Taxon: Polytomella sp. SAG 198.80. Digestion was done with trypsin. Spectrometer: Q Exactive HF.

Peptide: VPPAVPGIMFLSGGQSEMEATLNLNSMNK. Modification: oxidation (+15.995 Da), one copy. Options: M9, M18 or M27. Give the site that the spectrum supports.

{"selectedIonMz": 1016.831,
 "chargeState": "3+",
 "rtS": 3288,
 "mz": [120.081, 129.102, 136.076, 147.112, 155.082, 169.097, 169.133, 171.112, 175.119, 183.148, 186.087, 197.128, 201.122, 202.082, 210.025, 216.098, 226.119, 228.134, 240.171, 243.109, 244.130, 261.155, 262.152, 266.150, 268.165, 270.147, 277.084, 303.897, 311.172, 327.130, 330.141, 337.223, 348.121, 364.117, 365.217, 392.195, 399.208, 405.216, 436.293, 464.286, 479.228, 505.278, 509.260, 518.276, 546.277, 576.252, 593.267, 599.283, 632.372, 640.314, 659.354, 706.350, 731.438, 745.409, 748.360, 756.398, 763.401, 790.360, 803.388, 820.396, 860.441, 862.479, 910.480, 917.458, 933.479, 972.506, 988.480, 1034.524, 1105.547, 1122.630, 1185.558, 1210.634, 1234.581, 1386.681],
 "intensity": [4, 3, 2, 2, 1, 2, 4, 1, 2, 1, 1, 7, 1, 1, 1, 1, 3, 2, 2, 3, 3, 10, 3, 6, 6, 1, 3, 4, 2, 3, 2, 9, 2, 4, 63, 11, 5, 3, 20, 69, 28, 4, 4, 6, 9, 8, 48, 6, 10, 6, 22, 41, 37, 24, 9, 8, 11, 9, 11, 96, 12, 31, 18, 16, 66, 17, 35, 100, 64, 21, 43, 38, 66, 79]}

Localized to M18: VPPAVPGIMFLSGGQSEM(+15.99)EATLNLNSMNK. A fit to b9 at 862.479 and b11 at 1122.630 is obtained with M18 and not with M9. On the basis of y7 at 820.396, y8 at 933.479 and y9 at 1034.524, the site that fits is M18, not M27.

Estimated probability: 99%
Fragment assignments:
120.081,imm(F)
129.102,y1-H2O
147.112,y1
155.082,internal PG
169.097,internal PA
169.133,a2
171.112,internal AV
186.087,internal GQ
197.128,b2
201.122,internal LS
202.082,internal NS
216.098,internal QS
228.134,internal LN
243.109,internal GGQ
244.130,y2-NH3
261.155,y2
266.150,internal PPA
268.165,internal PAV
277.084,internal EM(+15.99)
330.141,internal SGGQ
337.223,a4
348.121,internal M(+15.99)EA
364.117,internal SEM(+15.99)
365.217,b4
392.195,y3
436.293,a5
464.286,b5
479.228,y4
509.260,y9-NH3++
593.267,y5
659.354,internal PGIMFL
706.350,y6
731.438,b8
790.360,y14-H2O++
820.396,y7
862.479,b9
933.479,y8
1034.524,y9
1105.547,y10
1122.630,b11